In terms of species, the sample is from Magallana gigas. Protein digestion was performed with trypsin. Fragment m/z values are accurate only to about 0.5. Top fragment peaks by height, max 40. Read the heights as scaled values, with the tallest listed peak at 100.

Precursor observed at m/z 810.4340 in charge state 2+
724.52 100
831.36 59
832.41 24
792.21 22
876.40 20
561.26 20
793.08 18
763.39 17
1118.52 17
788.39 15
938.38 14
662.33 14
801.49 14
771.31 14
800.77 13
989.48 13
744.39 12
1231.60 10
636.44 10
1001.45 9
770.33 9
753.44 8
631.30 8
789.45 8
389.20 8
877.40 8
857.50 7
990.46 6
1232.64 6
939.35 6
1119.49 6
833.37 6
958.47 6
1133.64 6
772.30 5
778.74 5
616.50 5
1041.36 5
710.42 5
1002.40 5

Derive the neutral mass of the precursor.
By the relation M = (m/z − 1.00728) × 2, M is 1618.853 Da.

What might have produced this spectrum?
1. M[Oxidation]QLLEIITTPETSK	99%

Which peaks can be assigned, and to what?
b3 = 389.20, y5 = 561.26, y11^2 = 616.50, b5 = 631.30, y6 = 662.33, b6 = 744.39, y7 = 763.39, parent-H2O^2 = 801.49, b7 = 857.50, y8 = 876.40, y8 13C = 877.40, b8 = 958.47, y9 = 989.48, y9 13C = 990.46, y10 = 1118.52, y10 13C = 1119.49, y11 = 1231.60, y11 13C = 1232.64

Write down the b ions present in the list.
b3, b5, b6, b7 and b8.

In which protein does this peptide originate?
Trifunctional enzyme subunit alpha, mitochondrial (CGI_10023439, K1QSX8), residues 1882 to 1895 (shared; other genes: 4).

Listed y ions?
y5, y6, y7, y8, y9, y10 and y11.